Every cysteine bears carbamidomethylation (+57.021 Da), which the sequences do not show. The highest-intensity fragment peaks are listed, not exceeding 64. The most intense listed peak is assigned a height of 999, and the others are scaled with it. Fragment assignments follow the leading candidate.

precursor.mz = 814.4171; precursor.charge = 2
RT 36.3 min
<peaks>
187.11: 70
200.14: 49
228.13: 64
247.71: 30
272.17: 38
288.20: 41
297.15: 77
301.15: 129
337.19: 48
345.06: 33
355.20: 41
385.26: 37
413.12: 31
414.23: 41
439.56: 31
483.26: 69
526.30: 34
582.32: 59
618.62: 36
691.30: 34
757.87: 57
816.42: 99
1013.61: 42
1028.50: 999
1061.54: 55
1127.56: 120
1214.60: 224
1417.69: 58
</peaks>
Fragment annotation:
187.11 b2
200.14 internal NL-28
228.13 internal NL
272.17 y2
301.15 b3
385.26 y3
414.23 b4
483.26 b5-18
582.32 b6-18
816.42 y7
1028.50 y9
1127.56 y10
1214.60 y11
Match: SVNLSVPDQSSELPR (confidence 99%)
Modifications: none
Elemental formula: C68H114N20O26
Calculated mass: 1626.8213 Da
Mass error: -1.0 ppm
Explained intensity: 76%
Species: Chaetomium thermophilum
Observed mass: 1626.820 Da

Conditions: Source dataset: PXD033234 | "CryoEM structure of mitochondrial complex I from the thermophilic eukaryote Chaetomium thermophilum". Source organism: Thermochaetoides thermophila. Proteins were cut into peptides with trypsin. Mass spectrometer Orbitrap Fusion Lumos, fragmentation HCD.